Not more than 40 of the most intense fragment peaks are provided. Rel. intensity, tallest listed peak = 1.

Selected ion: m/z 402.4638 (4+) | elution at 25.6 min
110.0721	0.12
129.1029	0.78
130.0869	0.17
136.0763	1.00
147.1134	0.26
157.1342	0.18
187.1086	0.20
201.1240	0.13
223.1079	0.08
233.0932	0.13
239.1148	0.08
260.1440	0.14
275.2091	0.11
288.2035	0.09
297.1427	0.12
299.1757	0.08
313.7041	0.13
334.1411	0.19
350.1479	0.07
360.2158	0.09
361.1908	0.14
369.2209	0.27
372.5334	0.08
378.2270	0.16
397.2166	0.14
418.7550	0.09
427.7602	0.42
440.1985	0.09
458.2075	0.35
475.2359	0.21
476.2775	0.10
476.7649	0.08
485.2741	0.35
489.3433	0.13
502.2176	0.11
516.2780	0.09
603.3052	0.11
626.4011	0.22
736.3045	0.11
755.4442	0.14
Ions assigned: 136.0763 immonium Y; 129.1029 y1-18; 427.7602 y7(2+); 485.2741 y8(2+); 458.2075 b4-17; 369.2209 y6-18(2+); 147.1134 y1; 626.4011 y5; 475.2359 b4; 130.0869 y1-17; 378.2270 y6(2+); 260.1440 b2; 755.4442 y6; 361.1908 b3; 313.7041 y5(2+); 489.3433 y4; 110.0721 immonium H; 275.2091 y2; 736.3045 b6-17; 418.7550 y7-18(2+); 239.1148 internal HT; 476.7649 y8-17(2+)
Candidate: KMTNYDVEHTIKK
Reliability: secure
Calculated monoisotopic mass: 1605.8185 Da; Precursor error: +4.7 ppm; Bonds covered: 10 of 12; Source protein: Annexin A6 (ANXA6, P08133); Protein positions: 568-580; Neutral mass: 1605.826 Da; Order not shown by the fragments: K1-M2, T10-I11

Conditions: Sample species: Homo sapiens. The technique used to fragment the peptides was HCD.